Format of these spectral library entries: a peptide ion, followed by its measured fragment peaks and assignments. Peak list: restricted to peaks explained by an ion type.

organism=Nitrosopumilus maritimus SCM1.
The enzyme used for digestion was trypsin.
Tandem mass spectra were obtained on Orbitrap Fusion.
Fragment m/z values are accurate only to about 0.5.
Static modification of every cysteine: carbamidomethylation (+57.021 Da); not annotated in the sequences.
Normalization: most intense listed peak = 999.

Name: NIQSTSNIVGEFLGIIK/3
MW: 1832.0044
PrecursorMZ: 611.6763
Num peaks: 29
147.1 75 y1
187.1 110 y3++
200.1 284 a2
228.1 88 b2
242.1 68 y2-H2O
260.2 158 y2
356.1 138 b3
430.3 218 y4
431.3 67 y4 iso1
443.3 106 b4
488.2 60 y9++
526.3 101 b5-H2O or y5-NH3
543.4 98 y5
572.4 53 b11++
614.3 63 b6-NH3
631.4 124 b6
690.5 139 y6
702.5 77 b13++
727.4 98 b7-H2O
745.4 128 b7
819.5 94 y7
840.5 55 b8-H2O
841.4 71 b8-NH3
858.4 199 b8
859.5 140 b8 iso1
876.5 999 y8
877.6 472 y8 iso1
975.6 402 y9
976.6 226 y9 iso1
Confidence: 99%

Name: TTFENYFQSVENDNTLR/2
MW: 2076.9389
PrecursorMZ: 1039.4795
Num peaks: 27
175.1 232 y1 or a2
185.2 156 b2-H2O
332.2 447 b3-H2O
479.3 132 b4
503.3 261 y4
576.3 237 b5-NH3
618.3 130 y5
728.3 252 a6
732.4 346 y6
739.4 139 b6-NH3
756.4 295 b6
843.4 200 y7-H2O
861.4 723 y7
862.5 326 y7 iso1
885.5 134 b7-H2O
960.5 374 y8
1029.6 132 y9-H2O
1047.6 882 y9
1048.5 262 y9 iso1
1158.6 197 y10-NH3
1175.6 794 y10
1176.6 204 y10 iso1
1322.7 999 y11
1323.7 528 y11 iso1
1485.8 358 y12
1486.9 193 y12 iso1
1599.8 243 y13
Confidence: 99%

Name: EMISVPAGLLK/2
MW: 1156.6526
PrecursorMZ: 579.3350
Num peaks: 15
129.2 31 y1-H2O
147.1 32 y1
233.1 283 a2
260.2 44 y2
261.1 265 b2
374.2 33 b3
430.3 49 y4
443.2 99 b4-H2O
444.2 33 b4-H2O iso1
461.2 26 b4
598.4 999 y6
599.4 270 y6 iso1
697.5 126 y7
784.5 575 y8
897.6 252 y9
Confidence: 99%

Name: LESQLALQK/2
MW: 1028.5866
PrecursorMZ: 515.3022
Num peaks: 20
129.1 247 y1-H2O
147.2 219 y1
215.2 741 a2
243.2 513 b2
258.2 124 y2-NH3
275.3 156 y2
330.2 92 b3
388.3 162 y3
440.2 76 b4-H2O
459.3 282 y4
460.3 81 y4 iso1
506.3 138 parent-H2O++
572.4 264 y5
683.4 74 y6-NH3
700.5 82 y6
787.5 999 y7
788.5 442 y7 iso1
898.6 141 y8-H2O
916.5 582 y8
917.5 284 y8 iso1
Confidence: 99%

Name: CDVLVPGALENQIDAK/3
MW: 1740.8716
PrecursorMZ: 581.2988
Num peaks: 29
147.1 427 y1
218.2 514 y2
276.1 328 b2
333.2 459 y3
375.2 999 b3
376.2 194 b3 iso1
446.2 257 y4
460.3 164 a4
488.3 690 b4
489.3 219 b4 iso1
557.4 215 y5-NH3
559.3 175 a5
569.4 278 b5-H2O or y11-H2O++
574.5 175 y5
578.4 382 y11++
587.3 779 b5
588.3 236 b5 iso1
688.4 640 y6
689.4 277 y6 iso1
713.4 186 a7
741.5 226 b7
799.4 207 y7-H2O
812.4 432 b8
813.5 187 b8 iso1
817.4 892 y7
818.4 393 y7 iso1
930.5 308 y8
931.5 189 y8 iso1
1058.6 334 y10
Confidence: 99%

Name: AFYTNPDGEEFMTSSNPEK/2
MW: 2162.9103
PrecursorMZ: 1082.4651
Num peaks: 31
191.1 130 a2
219.1 239 b2
373.2 312 y3
374.1 80 y3 iso1
382.1 189 b3
465.2 248 b4-H2O
483.2 133 b4
487.3 126 y4
579.3 163 b5-H2O
597.3 91 b5
661.3 252 y6
762.4 386 y7
763.5 91 y7 iso1
775.3 124 y14-H2O++
784.3 308 y14++
841.4 116 y15++
893.4 164 y8
1040.5 141 y9
1074.4 75 parent-NH3++
1169.6 216 y10
1170.6 95 y10 iso1
1355.6 363 y12
1356.7 308 y12 iso1
1470.7 182 y13
1549.6 81 y14-H2O
1550.7 98 y14-NH3
1567.7 999 y14
1681.8 190 y15
1682.8 114 y15 iso1
1782.7 108 y16
1783.8 122 y16 iso1
Confidence: 99%